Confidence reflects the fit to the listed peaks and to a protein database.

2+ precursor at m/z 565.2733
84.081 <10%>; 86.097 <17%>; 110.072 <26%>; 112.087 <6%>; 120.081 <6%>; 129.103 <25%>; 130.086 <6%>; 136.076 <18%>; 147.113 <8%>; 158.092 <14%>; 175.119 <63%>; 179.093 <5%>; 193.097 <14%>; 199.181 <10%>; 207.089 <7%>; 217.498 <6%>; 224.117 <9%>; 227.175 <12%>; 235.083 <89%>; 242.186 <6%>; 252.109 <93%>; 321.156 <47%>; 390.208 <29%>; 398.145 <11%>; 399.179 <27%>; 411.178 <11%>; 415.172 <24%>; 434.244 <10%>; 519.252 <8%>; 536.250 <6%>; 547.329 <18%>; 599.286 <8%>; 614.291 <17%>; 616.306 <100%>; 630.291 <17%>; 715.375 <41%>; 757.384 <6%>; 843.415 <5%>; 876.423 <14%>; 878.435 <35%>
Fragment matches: none made
Rank 1: unassigned
Precursor neutral mass: 1128.532 Da

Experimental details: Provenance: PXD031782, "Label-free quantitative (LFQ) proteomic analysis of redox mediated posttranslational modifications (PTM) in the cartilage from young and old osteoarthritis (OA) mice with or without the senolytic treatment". The origin of the sample is Mus musculus. Recorded for this sample: strain: C57BL/6; material: knee joint cartilage; health: osteoarthritis (anterior cruciate ligament transection). Proteolysis was carried out with trypsin. Instrument | Q Exactive HF.